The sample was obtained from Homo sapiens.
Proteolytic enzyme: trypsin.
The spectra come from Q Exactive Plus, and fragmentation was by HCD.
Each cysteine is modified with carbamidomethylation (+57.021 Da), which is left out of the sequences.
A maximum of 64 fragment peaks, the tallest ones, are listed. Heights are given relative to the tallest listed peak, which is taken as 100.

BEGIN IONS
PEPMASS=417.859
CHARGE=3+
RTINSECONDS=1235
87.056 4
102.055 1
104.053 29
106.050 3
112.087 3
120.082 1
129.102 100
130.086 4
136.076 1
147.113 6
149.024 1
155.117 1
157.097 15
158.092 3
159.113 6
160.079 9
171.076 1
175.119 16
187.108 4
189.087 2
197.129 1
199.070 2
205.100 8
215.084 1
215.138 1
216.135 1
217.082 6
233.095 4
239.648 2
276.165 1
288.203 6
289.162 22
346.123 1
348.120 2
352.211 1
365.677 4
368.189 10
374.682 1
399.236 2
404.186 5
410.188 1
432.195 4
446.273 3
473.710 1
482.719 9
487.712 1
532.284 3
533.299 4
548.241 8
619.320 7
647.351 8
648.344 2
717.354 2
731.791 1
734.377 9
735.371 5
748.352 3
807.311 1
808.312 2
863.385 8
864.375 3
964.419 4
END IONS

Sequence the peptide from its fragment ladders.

The precursor is at m/z 417.859, its charge is 3+, and its neutral mass is 1250.555 Da.

The y ladder begins at 19.018 (water plus a proton) and is read from the C-terminus:
y1 175.119: +156.101 = R
y2 289.162: +114.043 = N
y3 404.186: +115.024 = D
y4 532.284: +128.098 = K
y5 619.320: +87.036 = S
y6 748.352: +129.032 = E
y7 863.385: +115.033 = D
Final y -> MH+: 388.18 = an unassigned stretch

Together the steps give {388.18}DESKDNR, with each open stretch written as its mass.

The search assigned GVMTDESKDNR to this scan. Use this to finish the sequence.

GVMT accounts for the 388.18 gap (calc. 388.178).
The peptide's calculated mass is 1250.556 Da.

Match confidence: 0.99
Marked peaks: immonium N at 87.056 | immonium E at 102.055 | immonium M at 104.053 | immonium R-NH3 at 112.087 | a2 at 129.102 | b2 at 157.097 | y1-NH3 at 158.092 | y1 at 175.119 | TD-CO internal at 189.087 | TD-H2O internal at 199.070 | MT-CO internal at 205.100 | MT-H2O internal at 215.084 | SK internal at 216.135 | TD internal at 217.082 | MT internal at 233.095 | y2 at 289.162 | TDE internal at 346.123 | MTD internal at 348.120 | y6-H2O(2+) at 365.677 | y6(2+) at 374.682 | y3 at 404.186 | y7(2+) at 432.195 | y8-H2O(2+) at 473.710 | y8(2+) at 482.719 | y4 at 532.284 | y9(2+) at 548.241 | y5 at 619.320 | y6 at 748.352 | y7 at 863.385